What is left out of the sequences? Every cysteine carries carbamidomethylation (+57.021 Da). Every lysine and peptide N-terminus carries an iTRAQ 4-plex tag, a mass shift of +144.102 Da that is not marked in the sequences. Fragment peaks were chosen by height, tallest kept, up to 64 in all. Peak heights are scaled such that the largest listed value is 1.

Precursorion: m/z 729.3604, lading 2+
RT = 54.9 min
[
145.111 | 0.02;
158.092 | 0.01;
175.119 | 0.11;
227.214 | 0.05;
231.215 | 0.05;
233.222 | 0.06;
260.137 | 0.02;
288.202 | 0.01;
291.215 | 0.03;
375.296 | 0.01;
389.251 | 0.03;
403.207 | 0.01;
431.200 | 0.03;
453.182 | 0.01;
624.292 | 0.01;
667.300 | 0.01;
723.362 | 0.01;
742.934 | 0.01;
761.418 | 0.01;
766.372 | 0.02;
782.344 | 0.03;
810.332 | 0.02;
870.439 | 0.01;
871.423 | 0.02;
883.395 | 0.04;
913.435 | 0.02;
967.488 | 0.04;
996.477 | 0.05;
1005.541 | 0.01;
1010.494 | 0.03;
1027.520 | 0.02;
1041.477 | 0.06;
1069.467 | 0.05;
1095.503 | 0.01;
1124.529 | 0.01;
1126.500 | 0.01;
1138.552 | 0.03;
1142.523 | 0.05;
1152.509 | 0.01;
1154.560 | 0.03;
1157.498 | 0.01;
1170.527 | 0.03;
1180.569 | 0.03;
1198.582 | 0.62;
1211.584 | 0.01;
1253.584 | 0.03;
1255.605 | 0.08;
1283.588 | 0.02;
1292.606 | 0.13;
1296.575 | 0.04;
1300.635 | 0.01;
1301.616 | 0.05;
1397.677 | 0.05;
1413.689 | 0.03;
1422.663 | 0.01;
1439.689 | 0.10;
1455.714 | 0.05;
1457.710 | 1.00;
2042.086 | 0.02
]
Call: no peptide assigned
Precursor neutral mass: 1456.706 Da

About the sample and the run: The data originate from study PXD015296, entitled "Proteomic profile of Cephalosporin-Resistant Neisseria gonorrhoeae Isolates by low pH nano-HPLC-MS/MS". Sample organism: Neisseria gonorrhoeae. Recorded for this sample: material: cells; medium: GC agar; time: 20 h growth; extract: whole-cell lysate, tryptic peptides; itraq channels: reference strain ATCC 49226 (114) and three cephalosporin-resistant clinical isolates (115, 116, 117). Digest: trypsin. The instrument was Q Exactive.